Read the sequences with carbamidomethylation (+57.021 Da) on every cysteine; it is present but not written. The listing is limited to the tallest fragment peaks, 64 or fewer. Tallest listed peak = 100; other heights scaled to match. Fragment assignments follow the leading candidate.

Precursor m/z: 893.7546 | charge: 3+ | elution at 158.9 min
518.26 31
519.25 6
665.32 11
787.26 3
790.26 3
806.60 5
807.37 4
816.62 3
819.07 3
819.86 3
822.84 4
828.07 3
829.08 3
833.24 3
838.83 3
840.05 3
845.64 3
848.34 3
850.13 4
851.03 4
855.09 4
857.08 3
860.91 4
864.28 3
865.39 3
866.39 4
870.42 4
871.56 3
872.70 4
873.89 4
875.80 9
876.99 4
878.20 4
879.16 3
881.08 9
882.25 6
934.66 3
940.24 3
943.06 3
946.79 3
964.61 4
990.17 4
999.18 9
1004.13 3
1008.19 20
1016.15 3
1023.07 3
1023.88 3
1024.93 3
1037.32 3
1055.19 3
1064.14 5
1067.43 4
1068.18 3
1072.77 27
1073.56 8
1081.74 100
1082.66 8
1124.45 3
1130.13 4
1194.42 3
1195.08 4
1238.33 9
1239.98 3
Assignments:
m/z 518.26: y4
m/z 665.32: y5
m/z 1124.45: y9
m/z 787.26: b7
m/z 1008.19: b18^2
m/z 1081.74: b19^2
m/z 1238.33: b22^2
m/z 999.18: b18-H2O^2
m/z 1072.77: b19-H2O^2
m/z 519.25: y4 13C
Match: SNLDEDIIAEENIVSRSEFPESW
Posterior probability: 0.99
Matched intensity: 52% | Bond coverage: 5 of 22 | Protein: Complement C3 (C3, P01024) | Position in protein: 749-771 | Observed mass: 2678.242 Da | Residues the ladder does not order: S1-I7, I8-V14, S15-E18, P20-S22

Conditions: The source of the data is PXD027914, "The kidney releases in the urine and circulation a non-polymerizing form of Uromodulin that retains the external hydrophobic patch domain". Species of origin: Homo sapiens. Recorded for this sample: method: Orbitrap Fusion Lumos, chymotrypsin digest, CID. Enzymatic digestion was performed using chymotrypsin. For these spectra the fragmentation method was CID. Expect fragment mass errors of up to 0.5 m/z.